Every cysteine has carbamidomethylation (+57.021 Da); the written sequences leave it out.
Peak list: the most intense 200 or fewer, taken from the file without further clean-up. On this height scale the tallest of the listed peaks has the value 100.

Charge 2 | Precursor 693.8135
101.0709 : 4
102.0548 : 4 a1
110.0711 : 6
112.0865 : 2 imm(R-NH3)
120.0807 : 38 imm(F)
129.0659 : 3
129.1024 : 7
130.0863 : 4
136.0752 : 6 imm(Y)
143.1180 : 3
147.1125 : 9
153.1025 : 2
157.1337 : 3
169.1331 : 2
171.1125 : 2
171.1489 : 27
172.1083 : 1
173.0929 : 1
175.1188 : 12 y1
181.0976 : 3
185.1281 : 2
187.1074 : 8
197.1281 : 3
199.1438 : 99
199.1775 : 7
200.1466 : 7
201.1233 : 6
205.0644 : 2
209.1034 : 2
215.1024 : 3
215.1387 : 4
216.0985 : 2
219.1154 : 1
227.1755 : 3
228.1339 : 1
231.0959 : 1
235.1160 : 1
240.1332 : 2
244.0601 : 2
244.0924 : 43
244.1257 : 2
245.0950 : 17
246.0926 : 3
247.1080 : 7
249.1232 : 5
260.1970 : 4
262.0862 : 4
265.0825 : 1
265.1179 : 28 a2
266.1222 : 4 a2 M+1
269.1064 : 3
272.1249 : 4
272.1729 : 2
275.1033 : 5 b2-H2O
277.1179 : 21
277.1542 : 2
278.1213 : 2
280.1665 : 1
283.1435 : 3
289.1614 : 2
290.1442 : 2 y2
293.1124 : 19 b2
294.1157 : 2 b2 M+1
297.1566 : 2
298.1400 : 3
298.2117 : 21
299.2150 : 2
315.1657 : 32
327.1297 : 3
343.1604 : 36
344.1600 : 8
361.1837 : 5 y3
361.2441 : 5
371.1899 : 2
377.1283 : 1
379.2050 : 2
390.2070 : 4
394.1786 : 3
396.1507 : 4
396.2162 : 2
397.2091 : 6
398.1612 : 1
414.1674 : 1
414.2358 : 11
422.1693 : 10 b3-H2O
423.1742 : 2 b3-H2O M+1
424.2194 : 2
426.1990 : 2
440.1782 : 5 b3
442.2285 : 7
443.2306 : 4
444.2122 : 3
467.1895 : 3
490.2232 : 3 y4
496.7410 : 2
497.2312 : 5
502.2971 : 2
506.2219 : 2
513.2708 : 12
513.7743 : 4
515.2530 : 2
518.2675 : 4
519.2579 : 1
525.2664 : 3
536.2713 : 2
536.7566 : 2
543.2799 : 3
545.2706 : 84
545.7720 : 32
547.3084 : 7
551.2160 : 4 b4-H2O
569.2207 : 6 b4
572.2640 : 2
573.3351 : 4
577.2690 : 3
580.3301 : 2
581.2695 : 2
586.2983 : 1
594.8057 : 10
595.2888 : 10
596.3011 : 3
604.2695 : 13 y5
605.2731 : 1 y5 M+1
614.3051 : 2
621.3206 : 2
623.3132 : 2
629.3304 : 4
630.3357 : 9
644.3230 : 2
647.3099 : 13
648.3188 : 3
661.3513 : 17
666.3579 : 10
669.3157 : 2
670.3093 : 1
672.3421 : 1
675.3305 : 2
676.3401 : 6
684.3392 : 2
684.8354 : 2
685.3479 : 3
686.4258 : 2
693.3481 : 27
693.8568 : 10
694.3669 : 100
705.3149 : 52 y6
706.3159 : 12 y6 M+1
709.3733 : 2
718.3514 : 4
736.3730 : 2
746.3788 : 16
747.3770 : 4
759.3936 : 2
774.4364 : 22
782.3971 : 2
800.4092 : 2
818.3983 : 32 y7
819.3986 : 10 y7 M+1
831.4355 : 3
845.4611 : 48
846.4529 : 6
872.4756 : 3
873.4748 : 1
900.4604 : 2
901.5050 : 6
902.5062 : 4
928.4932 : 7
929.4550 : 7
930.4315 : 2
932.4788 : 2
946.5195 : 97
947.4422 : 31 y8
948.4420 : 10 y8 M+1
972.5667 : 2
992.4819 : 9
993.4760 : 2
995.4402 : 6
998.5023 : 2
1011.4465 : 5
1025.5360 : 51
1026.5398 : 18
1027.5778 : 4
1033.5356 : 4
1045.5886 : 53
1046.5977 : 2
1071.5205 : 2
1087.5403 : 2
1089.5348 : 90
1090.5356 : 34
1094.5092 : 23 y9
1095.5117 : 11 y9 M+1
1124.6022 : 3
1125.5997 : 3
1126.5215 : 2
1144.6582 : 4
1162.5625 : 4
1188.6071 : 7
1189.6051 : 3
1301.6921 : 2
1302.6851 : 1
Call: EYFEITNEADR (99%)
Mods: none; Mass error: +1.8 ppm; Matched intensity: 19%; Bonds covered: 9 of 10; Precursor neutral mass: 1385.612 Da

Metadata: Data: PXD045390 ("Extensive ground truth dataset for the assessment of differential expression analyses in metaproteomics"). Digestion of the proteins employed trypsin. Fragmentation by HCD; spectra measured on Orbitrap Exploris 480.